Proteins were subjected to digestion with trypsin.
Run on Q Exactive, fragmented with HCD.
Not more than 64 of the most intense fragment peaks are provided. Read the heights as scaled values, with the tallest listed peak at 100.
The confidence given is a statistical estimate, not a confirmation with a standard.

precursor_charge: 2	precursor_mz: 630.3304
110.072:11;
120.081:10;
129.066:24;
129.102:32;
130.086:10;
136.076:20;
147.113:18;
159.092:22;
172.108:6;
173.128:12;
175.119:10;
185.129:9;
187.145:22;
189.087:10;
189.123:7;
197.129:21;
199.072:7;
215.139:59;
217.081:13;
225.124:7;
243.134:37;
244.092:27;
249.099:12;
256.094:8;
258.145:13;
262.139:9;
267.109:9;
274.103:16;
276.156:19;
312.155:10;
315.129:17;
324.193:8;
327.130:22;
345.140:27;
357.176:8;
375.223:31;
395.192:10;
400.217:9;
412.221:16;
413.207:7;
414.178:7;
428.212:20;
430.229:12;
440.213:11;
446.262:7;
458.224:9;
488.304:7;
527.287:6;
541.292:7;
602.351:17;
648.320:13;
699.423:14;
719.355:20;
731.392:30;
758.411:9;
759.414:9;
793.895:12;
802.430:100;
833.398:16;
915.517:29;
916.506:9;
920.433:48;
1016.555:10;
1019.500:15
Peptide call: AGDTLAENIVEK (very strong, 99%)
Monoisotopic mass: 1258.6405 Da
Backbone bonds with an ion: 10 of 11
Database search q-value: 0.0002
Measured neutral mass: 1258.646 Da
Residues the ladder does not order: A1-G2
Assignments: 147.113 y1 | 276.156 y2 | 375.223 y3 | 488.304 y4 | 602.351 y5 | 731.392 y6 | 802.430 y7 | 915.517 y8 | 1016.555 y9 | 129.066 b2 | 244.092 b3 | 345.140 b4 | 458.224 b5 | 129.102 y1-18 | 130.086 y1-17 | 258.145 y2-18 | 327.130 b4-18 | 440.213 b5-18 | 430.229 a5 | 256.094 int. GDT-18 | 274.103 int. GDT | 315.129 int. AEN | 357.176 int. ENI | 428.212 int. LAEN
Likely co-fragmented peptide: ELVSNASDALDK [z=2] - 243.134 b2 | 262.139 y2 | 446.262 y4 | 648.320 y6 | 719.355 y7 | 833.398 y8 | 920.433 y9 | 1019.500 y10